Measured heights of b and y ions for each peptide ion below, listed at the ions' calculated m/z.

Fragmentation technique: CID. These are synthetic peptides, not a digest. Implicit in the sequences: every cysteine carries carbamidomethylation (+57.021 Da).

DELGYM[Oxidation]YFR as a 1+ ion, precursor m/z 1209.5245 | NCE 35
485.251   1 "y3"
852.371   1 "y6"
965.455   33 "y7"
1035.413   1 "b8"
1094.498   100 "y8"

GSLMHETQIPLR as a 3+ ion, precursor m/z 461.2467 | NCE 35
175.119   3 "y1"
193.132   10 "y3^2"
249.674   3 "y4^2"
258.145   2 "b3"
288.203   3 "y2"
364.227   5 "y6^2"
378.671   7 "b7^2"
385.256   100 "y3"
389.185   9 "b4"
428.748   16 "y7^2"
442.700   66 "b8^2"
497.277   7 "y8^2"
498.340   24 "y4"
499.242   41 "b9^2"
526.244   3 "b5"
547.769   3 "b10^2"
562.798   29 "y9^2"
619.340   26 "y10^2"
626.398   14 "y5"
662.856   2 "y11^2"
884.393   14 "b8"
997.477   3 "b9"

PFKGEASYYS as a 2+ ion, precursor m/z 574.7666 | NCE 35
245.128   7 "b2"
269.113   36 "y2"
315.666   5 "b6^2"
359.182   5 "b7^2"
373.223   14 "b3"
430.245   7 "b4"
432.177   12 "y3"
440.714   38 "b8^2"
519.209   10 "y4"
522.245   90 "b9^2"
526.240   10 "y9^2"
559.287   24 "b5"
590.246   5 "y5"
630.325   33 "b6"
717.357   26 "b7"
776.310   7 "y7"
880.420   100 "b8"
904.405   19 "y8"
1043.483   10 "b9"
1051.473   5 "y9"

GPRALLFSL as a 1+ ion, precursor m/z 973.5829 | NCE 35
311.183   24 "b3"
382.220   10 "b4"
495.304   14 "b5"
592.370   5 "y5"
608.388   33 "b6"
755.456   52 "b7"
819.509   100 "y7"
842.488   76 "b8"
916.561   14 "y8"

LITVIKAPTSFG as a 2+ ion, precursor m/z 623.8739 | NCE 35
223.108   6 "y2"
227.175   21 "b2"
310.140   19 "y3"
328.223   12 "b3"
354.190   1 "y7^2"
370.257   1 "b7^2"
411.187   4 "y4"
427.292   22 "b4"
460.266   4 "y9^2"
469.308   2 "b9^2"
508.240   39 "y5"
510.790   89 "y10^2"
512.824   15 "b10^2"
540.376   35 "b5"
567.332   12 "y11^2"
579.277   40 "y6"
586.358   34 "b11^2"
668.471   19 "b6"
707.372   59 "y7"
739.508   43 "b7"
820.456   94 "y8"
836.560   5 "b8"
919.525   25 "y9"
937.608   6 "b9"
1020.572   100 "y10"
1024.640   18 "b10"

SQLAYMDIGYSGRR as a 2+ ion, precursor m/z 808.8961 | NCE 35
329.182   35 "b3"
331.220   4 "y2"
388.242   4 "y3"
400.219   29 "b4"
462.238   6 "y8^2"
475.274   8 "y4"
527.759   6 "y9^2"
563.282   31 "b5"
609.290   20 "y10^2"
638.337   6 "y5"
644.809   16 "y11^2"
694.323   100 "b6"
695.358   35 "y6"
701.351   37 "y12^2"
721.840   6 "b13^2"
765.380   14 "y13^2"
922.434   4 "b8"
923.469   24 "y8"
979.455   4 "b9"
1054.510   20 "y9"
1142.519   4 "b10"
1217.573   10 "y10"
1229.551   4 "b11"
1288.610   6 "y11"
1401.694   4 "y12"
1442.673   25 "b13"

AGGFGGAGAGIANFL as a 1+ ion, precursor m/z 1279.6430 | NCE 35
447.199   1 "b6"
464.250   2 "y4"
518.236   2 "b7"
575.257   3 "b8"
577.334   1 "y5"
634.356   7 "y6"
646.294   7 "b9"
703.316   6 "b10"
705.393   7 "y7"
762.414   28 "y8"
816.400   41 "b11"
833.452   11 "y9"
887.437   30 "b12"
890.473   12 "y10"
947.495   22 "y11"
1001.480   36 "b13"
1094.563   8 "y12"
1148.548   100 "b14"
1151.584   23 "y13"
1208.606   2 "y14"

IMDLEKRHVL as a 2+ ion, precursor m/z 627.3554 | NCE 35
231.170   2 "y2"
245.132   4 "b2"
326.716   3 "y5^2"
360.159   14 "b3"
368.229   6 "y3"
391.238   3 "y6^2"
443.744   2 "b7^2"
447.780   23 "y7^2"
473.243   3 "b4"
505.293   34 "y8^2"
512.274   18 "b8^2"
524.330   11 "y4"
561.808   100 "b9^2"
570.813   59 "y9^2"
602.285   7 "b5"
652.425   22 "y5"
730.380   1 "b6"
781.468   17 "y6"
886.482   5 "b7"
894.552   10 "y7"
1009.579   17 "y8"
1023.540   4 "b8"